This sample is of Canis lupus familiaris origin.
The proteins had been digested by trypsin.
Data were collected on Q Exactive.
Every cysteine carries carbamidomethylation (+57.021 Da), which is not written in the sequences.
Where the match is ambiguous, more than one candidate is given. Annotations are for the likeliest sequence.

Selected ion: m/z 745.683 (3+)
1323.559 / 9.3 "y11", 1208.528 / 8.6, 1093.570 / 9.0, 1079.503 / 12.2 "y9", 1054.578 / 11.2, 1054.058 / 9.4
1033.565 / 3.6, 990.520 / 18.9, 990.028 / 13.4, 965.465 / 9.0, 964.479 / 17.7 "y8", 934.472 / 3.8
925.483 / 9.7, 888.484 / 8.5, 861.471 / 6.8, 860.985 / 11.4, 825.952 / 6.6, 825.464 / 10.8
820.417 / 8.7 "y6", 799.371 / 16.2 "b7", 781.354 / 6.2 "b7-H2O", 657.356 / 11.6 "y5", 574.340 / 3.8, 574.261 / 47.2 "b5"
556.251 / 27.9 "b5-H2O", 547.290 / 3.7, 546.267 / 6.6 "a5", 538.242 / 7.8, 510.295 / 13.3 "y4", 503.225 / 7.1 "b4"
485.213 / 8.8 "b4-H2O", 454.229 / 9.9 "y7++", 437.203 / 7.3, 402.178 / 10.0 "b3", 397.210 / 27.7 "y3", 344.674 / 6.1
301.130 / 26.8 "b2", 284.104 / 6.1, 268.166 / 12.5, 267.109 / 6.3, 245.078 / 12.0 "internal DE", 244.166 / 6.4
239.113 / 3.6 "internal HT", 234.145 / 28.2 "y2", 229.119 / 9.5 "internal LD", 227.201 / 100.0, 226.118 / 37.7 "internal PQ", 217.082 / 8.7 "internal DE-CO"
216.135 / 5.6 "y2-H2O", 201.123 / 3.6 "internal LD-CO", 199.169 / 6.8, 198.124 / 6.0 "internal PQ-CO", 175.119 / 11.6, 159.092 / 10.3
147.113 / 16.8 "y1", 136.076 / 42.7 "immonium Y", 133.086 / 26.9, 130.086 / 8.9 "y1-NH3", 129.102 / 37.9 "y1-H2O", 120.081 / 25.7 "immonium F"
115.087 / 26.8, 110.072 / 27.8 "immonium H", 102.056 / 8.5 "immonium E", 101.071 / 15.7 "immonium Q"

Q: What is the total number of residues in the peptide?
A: Peptide length = 19 residues.

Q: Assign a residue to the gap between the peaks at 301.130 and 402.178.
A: Gap 101.048: threonine (T), residue mass 101.048.

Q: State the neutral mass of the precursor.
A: Take the m/z, subtract 1.00728, multiply what remains by 3, and you get 2234.027 Da.

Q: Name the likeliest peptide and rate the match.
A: YHTTAPQLDEDGSYFLYSK (confident, 99%)

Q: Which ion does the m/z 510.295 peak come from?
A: mz=510.295; ion=y4; description=the last 4 residues (LYSK), charge 1+

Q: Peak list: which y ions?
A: y1, y2, y3, y4, y5, y6, y7, y8, y9 and y11.

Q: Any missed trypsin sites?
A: The peptide contains none.

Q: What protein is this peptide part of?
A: Ig-like domain-containing protein (A0A8C0M3A1), residues 477 to 495 (other genes whose proteins hold it: 3).